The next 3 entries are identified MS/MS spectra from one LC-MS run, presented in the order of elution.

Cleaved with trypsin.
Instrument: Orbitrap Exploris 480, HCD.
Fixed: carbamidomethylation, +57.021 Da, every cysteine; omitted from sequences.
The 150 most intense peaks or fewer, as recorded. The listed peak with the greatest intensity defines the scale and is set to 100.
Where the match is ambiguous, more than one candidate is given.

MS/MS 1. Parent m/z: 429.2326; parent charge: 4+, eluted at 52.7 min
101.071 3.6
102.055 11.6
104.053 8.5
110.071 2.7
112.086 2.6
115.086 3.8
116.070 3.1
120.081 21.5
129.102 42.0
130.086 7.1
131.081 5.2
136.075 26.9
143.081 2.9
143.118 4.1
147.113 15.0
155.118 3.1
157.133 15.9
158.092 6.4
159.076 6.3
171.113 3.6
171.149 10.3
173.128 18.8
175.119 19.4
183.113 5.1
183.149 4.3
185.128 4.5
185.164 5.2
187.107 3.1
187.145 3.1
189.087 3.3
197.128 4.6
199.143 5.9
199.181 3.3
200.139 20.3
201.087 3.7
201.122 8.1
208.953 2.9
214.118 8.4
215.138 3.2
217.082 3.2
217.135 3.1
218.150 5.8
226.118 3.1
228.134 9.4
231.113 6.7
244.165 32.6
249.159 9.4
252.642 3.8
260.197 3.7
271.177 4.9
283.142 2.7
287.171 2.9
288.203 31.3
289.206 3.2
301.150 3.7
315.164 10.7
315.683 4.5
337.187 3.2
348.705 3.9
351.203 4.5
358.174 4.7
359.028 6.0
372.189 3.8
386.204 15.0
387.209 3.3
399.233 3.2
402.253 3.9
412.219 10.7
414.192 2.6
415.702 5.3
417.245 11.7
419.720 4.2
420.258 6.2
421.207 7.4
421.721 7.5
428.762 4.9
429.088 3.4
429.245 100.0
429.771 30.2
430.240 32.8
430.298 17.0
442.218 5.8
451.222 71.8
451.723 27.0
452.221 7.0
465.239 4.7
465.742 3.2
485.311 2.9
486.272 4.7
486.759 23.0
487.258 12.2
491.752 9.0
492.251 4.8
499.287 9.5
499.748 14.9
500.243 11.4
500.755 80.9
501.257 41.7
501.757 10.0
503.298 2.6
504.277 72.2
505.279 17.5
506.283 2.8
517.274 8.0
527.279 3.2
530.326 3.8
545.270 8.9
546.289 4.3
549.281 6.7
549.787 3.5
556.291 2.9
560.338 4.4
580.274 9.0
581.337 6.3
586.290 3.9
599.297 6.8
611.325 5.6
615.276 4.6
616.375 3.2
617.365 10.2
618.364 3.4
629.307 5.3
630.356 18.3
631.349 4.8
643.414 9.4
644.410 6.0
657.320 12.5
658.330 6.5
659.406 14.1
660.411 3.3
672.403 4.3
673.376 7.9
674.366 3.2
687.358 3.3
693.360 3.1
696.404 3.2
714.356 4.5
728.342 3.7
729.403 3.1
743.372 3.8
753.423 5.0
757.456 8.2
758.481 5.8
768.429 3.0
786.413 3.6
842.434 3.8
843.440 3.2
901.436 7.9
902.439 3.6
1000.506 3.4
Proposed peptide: ASKDERVDVPLSELR - almost certain, 99%
Monoisotopic mass: 1712.9057 Da | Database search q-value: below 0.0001 | Residues whose order the peaks leave open: A1-S2, D4-V7
Marked peaks: imm. E = 102.055, imm. R-NH3 = 112.086, a2 = 131.081, y1-NH3 = 158.092, b2 = 159.076, y1 = 175.119, y4++ = 252.642, y2-NH3 = 271.177, b3 = 287.171, y2 = 288.203, y2 iso1 = 289.206, b8+++ = 301.150, y6-H2O++ = 348.705, y3-H2O = 399.233, y3 = 417.245, b8-H2O++ = 442.218, b8++ = 451.222, b8++ iso1 = 451.723, b8++ iso2 = 452.221, y4-H2O = 486.272, b9-H2O++ = 491.752, b9-H2O++ iso1 = 492.251, internal DERV = 500.243, b9++ = 500.755, b9++ iso1 = 501.257, b9++ iso2 = 501.757, y4 = 504.277, y4 iso1 = 505.279, y4 iso2 = 506.283, b10++ = 549.281, b10++ iso1 = 549.787, y5 = 617.365, y5 iso1 = 618.364, y6-H2O = 696.404, b7 = 786.413, b8 = 901.436, b8 iso1 = 902.439, b9 = 1000.506

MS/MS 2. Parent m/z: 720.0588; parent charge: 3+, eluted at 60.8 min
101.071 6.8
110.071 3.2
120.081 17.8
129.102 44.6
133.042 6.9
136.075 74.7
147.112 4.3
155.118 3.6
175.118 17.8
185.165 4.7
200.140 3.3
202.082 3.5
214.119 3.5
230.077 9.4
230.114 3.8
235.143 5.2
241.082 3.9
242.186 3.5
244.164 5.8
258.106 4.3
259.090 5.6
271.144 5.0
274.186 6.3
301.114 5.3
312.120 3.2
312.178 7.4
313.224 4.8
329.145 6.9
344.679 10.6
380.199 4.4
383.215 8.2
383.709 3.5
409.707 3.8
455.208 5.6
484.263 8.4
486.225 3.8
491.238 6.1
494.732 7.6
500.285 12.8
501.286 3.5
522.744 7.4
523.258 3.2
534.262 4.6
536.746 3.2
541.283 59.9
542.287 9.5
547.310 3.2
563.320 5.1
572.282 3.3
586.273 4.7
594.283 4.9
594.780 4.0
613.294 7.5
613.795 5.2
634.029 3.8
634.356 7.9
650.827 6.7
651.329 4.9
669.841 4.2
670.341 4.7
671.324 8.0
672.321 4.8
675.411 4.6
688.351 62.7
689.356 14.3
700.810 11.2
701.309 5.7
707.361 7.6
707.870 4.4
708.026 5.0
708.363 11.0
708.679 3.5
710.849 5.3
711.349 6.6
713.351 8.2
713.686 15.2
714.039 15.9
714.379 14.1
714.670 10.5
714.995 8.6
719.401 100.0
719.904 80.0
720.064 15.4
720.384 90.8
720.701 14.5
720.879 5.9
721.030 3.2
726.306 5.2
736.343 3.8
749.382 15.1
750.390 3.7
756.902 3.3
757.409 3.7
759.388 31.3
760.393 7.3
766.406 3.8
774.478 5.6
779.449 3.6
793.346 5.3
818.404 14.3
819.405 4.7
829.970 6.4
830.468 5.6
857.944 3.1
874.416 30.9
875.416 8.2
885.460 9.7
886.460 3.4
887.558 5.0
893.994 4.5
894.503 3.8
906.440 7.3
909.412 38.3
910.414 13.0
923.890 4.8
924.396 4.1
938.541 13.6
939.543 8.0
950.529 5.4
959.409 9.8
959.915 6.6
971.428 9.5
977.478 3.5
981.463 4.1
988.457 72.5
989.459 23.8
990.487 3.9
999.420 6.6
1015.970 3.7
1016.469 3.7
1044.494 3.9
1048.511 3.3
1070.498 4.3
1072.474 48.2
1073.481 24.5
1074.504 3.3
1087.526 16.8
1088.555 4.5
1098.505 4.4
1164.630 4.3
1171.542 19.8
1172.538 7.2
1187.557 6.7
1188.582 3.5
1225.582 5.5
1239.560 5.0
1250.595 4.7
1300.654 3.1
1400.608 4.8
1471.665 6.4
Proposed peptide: EELQTAKDNLEIVKEGITK - highly likely, 90%
Monoisotopic mass: 2157.1529 Da | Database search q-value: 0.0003 | Residues whose order the peaks leave open: A6-E11, E15-T18
Marked peaks: imm. Q = 101.071, y1-H2O = 129.102, y1 = 147.112, b2-H2O = 241.082, b2 = 259.090, y9-NH3++ = 500.285, y5 = 547.310, y17+++ = 634.029, y6 = 675.411, precursor+++ = 720.064, y7 = 774.478, y14++ = 779.449, y15++ = 829.970, y15++ iso1 = 830.468, y8 = 887.558, y16++ = 893.994, y16++ iso1 = 894.503, y17++ = 950.529
Probable co-eluting peptide: KLASYADCYVNDAFGTAHR (3+), giving y1 = 175.118, b2 = 242.186, y2 = 312.178, b3 = 313.224, y3 = 383.215, y4 = 484.263, y5 = 541.283, b5 = 563.320, b6 = 634.356, y6 = 688.351, b7 = 749.382, y7 = 759.388, y8 = 874.416, b8 = 909.412, y9 = 988.457, b9 = 1072.474, y10 = 1087.526, b10 = 1171.542, y11 = 1250.595, b12 = 1400.608

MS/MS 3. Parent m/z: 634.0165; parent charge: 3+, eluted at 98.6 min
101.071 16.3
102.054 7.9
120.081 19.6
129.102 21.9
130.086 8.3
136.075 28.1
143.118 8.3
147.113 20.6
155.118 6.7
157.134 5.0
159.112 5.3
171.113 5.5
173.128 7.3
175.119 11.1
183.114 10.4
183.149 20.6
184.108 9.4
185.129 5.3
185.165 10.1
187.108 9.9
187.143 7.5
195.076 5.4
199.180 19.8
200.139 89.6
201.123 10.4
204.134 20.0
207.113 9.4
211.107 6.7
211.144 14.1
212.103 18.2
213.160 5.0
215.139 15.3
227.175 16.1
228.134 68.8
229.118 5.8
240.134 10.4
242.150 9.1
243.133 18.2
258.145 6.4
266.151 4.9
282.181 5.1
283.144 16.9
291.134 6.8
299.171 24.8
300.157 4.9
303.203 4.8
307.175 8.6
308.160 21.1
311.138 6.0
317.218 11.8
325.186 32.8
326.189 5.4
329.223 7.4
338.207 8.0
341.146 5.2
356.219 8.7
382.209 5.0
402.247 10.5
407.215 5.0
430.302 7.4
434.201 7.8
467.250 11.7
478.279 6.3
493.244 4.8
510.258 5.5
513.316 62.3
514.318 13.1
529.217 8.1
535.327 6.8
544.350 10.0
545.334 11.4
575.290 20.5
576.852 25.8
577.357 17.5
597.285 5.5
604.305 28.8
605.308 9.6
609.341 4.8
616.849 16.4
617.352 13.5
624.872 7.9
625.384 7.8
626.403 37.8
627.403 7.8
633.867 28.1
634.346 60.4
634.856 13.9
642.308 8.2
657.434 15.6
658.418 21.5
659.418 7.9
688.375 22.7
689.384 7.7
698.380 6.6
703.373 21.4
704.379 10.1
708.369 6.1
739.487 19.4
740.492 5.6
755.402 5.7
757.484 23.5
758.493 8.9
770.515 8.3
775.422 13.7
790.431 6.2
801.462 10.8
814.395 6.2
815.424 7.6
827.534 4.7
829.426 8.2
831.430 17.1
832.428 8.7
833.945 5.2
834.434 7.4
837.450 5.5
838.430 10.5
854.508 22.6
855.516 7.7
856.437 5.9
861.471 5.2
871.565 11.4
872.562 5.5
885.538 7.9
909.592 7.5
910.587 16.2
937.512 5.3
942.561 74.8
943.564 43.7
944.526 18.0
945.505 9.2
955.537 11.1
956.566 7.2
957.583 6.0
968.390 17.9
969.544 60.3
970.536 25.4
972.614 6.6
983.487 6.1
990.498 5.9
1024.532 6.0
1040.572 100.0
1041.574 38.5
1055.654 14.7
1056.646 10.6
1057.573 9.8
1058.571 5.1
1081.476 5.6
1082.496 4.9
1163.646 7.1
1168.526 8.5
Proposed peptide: ILEMPDQTTTIILQGVK - highly likely, 90%
Monoisotopic mass: 1899.0387 Da | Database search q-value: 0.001 | Residues whose order the peaks leave open: M4-T8, L13-Q14, G15-V16
Marked peaks: imm. Q = 101.071, imm. E = 102.054, y1-H2O = 129.102, y1-NH3 = 130.086, y1 = 147.113, a2 = 199.180, b2 = 227.175, y3 = 303.203, y6++ = 329.223, b3-H2O = 338.207, b3 = 356.219, y5 = 544.350, y6 = 657.434, y7 = 770.515, y15++ = 837.450, y8 = 871.565, y8 iso1 = 872.562, y9 = 972.614, y10-H2O = 1055.654
Probable co-eluting peptide: NLADDILPQLR (2+), giving y1 = 175.119, b2 = 228.134, b3 = 299.171, y4 = 513.316, y5 = 626.403, b6 = 642.308, y6 = 739.487, b7 = 755.402, y7 = 854.508, y8 = 969.544, y9 = 1040.572